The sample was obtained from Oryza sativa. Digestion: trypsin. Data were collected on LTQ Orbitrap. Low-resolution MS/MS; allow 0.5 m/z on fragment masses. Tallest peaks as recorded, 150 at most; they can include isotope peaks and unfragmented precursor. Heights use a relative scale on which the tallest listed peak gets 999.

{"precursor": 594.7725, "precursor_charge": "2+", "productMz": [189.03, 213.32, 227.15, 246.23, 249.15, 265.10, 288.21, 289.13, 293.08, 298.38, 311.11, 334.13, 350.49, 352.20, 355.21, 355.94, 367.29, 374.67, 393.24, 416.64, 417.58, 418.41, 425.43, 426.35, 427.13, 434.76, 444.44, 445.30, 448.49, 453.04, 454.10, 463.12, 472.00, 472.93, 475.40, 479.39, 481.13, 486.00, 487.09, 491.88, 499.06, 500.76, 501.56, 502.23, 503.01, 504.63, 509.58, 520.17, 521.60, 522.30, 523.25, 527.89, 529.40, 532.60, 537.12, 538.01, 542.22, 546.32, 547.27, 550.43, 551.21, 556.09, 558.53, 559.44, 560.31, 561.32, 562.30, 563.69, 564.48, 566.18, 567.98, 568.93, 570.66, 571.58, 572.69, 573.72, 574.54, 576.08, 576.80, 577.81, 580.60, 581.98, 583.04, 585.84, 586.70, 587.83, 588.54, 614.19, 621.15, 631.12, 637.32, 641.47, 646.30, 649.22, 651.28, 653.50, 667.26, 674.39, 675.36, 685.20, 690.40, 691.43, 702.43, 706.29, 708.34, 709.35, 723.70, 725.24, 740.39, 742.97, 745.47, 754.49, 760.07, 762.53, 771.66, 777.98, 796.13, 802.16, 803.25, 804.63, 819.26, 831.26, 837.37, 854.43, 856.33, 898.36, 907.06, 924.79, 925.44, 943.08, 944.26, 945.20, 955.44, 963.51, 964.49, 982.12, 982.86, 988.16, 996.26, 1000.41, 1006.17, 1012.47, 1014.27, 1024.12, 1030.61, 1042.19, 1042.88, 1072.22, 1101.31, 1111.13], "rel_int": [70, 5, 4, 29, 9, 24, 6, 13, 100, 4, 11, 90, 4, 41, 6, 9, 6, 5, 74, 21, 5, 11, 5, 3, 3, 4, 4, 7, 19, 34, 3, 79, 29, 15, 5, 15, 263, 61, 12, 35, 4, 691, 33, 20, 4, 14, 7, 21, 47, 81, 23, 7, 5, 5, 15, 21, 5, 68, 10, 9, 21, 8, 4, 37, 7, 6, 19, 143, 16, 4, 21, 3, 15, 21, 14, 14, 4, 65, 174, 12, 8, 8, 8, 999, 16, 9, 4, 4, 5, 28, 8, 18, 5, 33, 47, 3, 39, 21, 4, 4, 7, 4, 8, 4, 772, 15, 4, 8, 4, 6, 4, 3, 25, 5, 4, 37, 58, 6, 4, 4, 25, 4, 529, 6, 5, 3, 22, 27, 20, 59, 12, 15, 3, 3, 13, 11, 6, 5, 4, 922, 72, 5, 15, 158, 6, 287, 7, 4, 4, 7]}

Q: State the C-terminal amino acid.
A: Lysine, symbol K.

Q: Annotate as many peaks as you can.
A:
| m/z | ion |
|---|---|
| 585.84 | prec-18(2+) |
| 1000.41 | y8 |
| 708.34 | y6 |
| 500.76 | y8(2+) |
| 837.37 | y7 |
| 1042.19 | b9 |
| 481.13 | b4 |
| 334.13 | b3-18 |
| 522.30 | y4 |
| 463.12 | b4-18 |
| 393.24 | y3 |
| 189.03 | b2 |
| 796.13 | b7 |
| 651.28 | y5 |
| 352.20 | b3 |
| 667.26 | b6 |
| 649.22 | b6-18 |
| 246.23 | y2 |
| 819.26 | y7-18 |
| 523.25 | y4 13C |
| 551.21 | y9(2+) |
| 520.17 | b5-18 |
| 925.44 | b8-18 |
| 709.35 | y6 13C |

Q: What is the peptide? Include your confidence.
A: STYEGEEFVK
Certainty: 99%
Runners-up: -

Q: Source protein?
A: Probable N-acetyl-gamma-glutamyl-phosphate reductase, chloroplastic (Os03g0617900, Q6AV34), residues 334 to 343 (shared; other genes: 4).

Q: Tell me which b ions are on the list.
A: b2, b3, b4, b6, b7 and b9.

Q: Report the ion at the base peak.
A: For m/z 585.84, the assignment is prec-18(2+): the whole peptide after loss of water.

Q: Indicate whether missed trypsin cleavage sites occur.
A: The peptide contains none.